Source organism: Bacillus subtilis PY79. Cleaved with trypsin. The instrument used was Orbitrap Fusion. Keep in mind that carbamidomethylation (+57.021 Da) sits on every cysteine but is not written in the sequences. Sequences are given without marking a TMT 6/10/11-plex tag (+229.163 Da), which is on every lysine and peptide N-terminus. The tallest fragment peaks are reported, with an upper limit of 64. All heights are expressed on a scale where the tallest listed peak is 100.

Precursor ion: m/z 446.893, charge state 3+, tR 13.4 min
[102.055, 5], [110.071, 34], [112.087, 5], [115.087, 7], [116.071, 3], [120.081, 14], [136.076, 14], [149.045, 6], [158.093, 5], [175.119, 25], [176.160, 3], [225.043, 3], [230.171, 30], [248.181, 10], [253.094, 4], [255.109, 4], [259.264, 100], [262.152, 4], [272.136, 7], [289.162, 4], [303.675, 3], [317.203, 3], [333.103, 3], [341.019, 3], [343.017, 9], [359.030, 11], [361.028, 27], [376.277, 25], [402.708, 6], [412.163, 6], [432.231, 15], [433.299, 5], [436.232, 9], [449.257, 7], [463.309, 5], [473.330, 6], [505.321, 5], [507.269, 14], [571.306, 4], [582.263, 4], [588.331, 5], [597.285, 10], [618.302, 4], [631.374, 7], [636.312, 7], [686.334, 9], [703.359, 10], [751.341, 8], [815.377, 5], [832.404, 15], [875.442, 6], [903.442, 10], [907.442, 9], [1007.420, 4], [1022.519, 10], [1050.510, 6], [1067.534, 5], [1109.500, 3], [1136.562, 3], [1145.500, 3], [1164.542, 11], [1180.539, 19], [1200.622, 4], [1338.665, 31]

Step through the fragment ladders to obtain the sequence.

A neutral mass of 1337.657 Da follows from the precursor at m/z 446.893 with charge 3+.

y-ion ladder, read starting at the C-terminus, from H2O plus a proton (19.018):
y1 175.119: +156.101 = R
y2 289.162: +114.043 = N
y3 436.232: +147.070 = F
y4 507.269: +71.037 = A
y5 636.312: +129.043 = E
y6 751.341: +115.029 = a mass that would fit D
y7 907.442: +156.101 = R
Beyond the last y ion, up to the whole peptide (MH+): 431.22 = a gap that may be A + M, or D + S, after taking off the terminal +229.16 (this step gives no order)

b ladder from the N-terminus, baseline proton = 1.007:
b1 317.203: +316.196 = S with the terminal +229.16
b2 432.231: +115.028 = D
b3 588.331: +156.100 = R
b4 703.359: +115.028 = a mass that would fit D
b5 832.404: +129.045 = E
b6 903.442: +71.038 = A
b7 1050.510: +147.068 = F
b8 1164.542: +114.032 = N
Last b ion to MH+ minus water: 156.11 = R

The steps fix SDR(115.028 Da)EAFNR, where a mass stands for residues that they leave open.

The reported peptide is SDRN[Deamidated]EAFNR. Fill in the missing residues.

115.028: N[Deamidated], 115.027 by calculation
The whole peptide comes to 1337.653 Da, against 1337.657 measured.

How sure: almost certain
Annotated peaks: p (1338.665); cleaved tag (230.171); y1 (175.119); b2 (432.231); b5 (832.404); immonium F (120.081); y4 (507.269); b8 (1164.542); a7 (1022.519); b6 (903.442); b4 (703.359); y7 (907.442); b4-NH3 (686.334); y3 (436.232); y6 (751.341); y5 (636.312); y2-NH3 (272.136); b7 (1050.510); a6 (875.442); b3 (588.331); immonium R-NH3 (112.087); immonium E (102.055); b5-NH3 (815.377); y1-NH3 (158.093); b3-NH3 (571.306); y2 (289.162); y5-H2O (618.302); b1 (317.203); a8 (1136.562)